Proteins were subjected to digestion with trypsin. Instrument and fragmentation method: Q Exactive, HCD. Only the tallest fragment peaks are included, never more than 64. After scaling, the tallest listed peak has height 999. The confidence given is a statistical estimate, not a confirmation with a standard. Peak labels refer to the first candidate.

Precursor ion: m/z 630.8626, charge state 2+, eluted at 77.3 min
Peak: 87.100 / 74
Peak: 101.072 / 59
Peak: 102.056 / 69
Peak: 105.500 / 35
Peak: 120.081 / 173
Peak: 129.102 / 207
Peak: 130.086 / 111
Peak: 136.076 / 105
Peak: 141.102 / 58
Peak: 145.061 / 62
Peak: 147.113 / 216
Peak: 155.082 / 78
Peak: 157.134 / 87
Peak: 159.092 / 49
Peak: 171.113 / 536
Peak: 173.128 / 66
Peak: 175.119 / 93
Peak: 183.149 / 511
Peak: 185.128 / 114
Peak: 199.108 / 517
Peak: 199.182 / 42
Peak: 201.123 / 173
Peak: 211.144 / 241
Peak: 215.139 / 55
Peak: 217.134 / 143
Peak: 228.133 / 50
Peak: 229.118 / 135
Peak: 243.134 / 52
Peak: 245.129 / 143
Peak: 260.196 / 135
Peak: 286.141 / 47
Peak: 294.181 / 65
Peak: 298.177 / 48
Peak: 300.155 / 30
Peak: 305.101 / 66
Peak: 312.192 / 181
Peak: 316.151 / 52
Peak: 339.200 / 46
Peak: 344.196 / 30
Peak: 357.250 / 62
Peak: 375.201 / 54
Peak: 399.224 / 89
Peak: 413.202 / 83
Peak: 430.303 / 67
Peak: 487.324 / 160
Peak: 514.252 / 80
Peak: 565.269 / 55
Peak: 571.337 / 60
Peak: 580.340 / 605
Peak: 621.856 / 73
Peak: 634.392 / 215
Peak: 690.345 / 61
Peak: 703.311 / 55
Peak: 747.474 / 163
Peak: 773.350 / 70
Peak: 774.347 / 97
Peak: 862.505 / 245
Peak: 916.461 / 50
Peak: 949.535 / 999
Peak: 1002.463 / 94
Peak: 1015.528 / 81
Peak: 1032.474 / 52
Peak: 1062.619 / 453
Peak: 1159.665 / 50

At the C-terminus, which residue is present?
Lysine, i.e. K.

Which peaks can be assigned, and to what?
147.11 (y1) | 260.20 (y2) | 430.30 (y4) | 487.32 (y5) | 634.39 (y6) | 747.47 (y7) | 862.51 (y8) | 949.54 (y9) | 1062.62 (y10) | 1159.67 (y11) | 580.34 (y11++) | 199.11 (b2) | 312.19 (b3) | 399.22 (b4) | 514.25 (b5) | 129.10 (y1-H2O) | 130.09 (y1-NH3) | 571.34 (y11-H2O++) | 294.18 (b3-H2O) | 171.11 (a2) | 621.86 (p-H2O++) | 173.13 (int. IS-CO) | 183.15 (int. PI-CO) | 201.12 (int. IS) | 211.14 (int. PI) | 228.13 (int. GGL) | 229.12 (int. DI) | 298.18 (int. PIS) | 316.15 (int. ISD) | 375.20 (int. IFGG) | 413.20 (int. PISD) | 120.08 (immonium F)

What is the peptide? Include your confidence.
TPISDIFGGLLK, 99%

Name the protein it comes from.
ubiquitinyl hydrolase 1 (PSYICH_LOCUS5239, A0A9P0CMG4), residues 463 to 474.